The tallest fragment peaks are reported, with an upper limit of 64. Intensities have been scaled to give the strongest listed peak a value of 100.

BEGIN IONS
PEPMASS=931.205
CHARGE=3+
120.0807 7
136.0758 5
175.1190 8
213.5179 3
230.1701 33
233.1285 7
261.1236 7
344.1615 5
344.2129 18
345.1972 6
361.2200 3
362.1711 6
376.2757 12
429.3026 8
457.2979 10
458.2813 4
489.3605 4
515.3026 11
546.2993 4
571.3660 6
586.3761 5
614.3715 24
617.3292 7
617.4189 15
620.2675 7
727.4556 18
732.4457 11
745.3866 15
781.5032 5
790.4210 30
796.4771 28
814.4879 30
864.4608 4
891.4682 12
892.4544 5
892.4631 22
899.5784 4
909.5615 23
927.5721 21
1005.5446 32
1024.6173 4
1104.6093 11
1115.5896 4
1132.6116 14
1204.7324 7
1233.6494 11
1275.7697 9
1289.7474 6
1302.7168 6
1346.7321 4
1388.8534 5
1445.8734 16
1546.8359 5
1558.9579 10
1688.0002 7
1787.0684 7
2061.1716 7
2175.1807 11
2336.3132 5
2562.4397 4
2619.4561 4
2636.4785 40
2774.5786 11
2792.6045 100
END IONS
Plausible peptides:
  (+229.16)-NIC(+57.02)QFLVEIGLAK(+229.16)DDQLK(+229.16) - 99%
PTMs: a TMT 6/10/11-plex tag on the N-terminus, carbamidomethylation on C3, a TMT 6/10/11-plex tag on K13 and a TMT 6/10/11-plex tag on K18
Molecular formula: C117[13C]12H214N27[15N]3O35S
Monoisotopic mass: 2790.5922 Da
Matched intensity: 35%
Cleavages seen: 16 of 17
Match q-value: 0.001
Observed mass: 2790.593 Da
Order taken from the database: K13-D14
Labelled peaks:
- y1 +K(+229.16), 376.2757
- y2 +L, 489.3605
- y3 +Q, 617.4189
- y4 +D, 732.4457
- y6 +K(+229.16)D, 1204.7324
- y7 +A, 1275.7697
- y8 +L, 1388.8534
- y9 +G, 1445.8734
- y10 +I, 1558.9579
- y11 +E, 1688.0002
- y12 +V, 1787.0684
- b1 +(+229.16)-N, 344.2129
- b2 +I, 457.2979
- b3 +C(+57.02), 617.3292
- b4 +Q, 745.3866
- b5 +F, 892.4544
- b6 +L, 1005.5446
- b7 +V, 1104.6093
- b8 +E, 1233.6494
- b9 +I, 1346.7321
- b15, 2175.1807
- a2, 429.3026
- a5, 864.4608
- imm(F), 120.0807
- cleaved tag, 230.1701

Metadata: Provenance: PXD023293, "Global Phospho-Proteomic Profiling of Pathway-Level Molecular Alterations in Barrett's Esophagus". Sample source (organism): Homo sapiens. The sample: material: esophageal biopsy; multiplexed: Barrett's esophagus, paired adjacent normal and non-Barrett's control biopsies. Proteins were cut into peptides with trypsin. MS used: Q Exactive HF-X. Processing: isotope clusters collapsed and converted to charge 1; other peaks left as measured.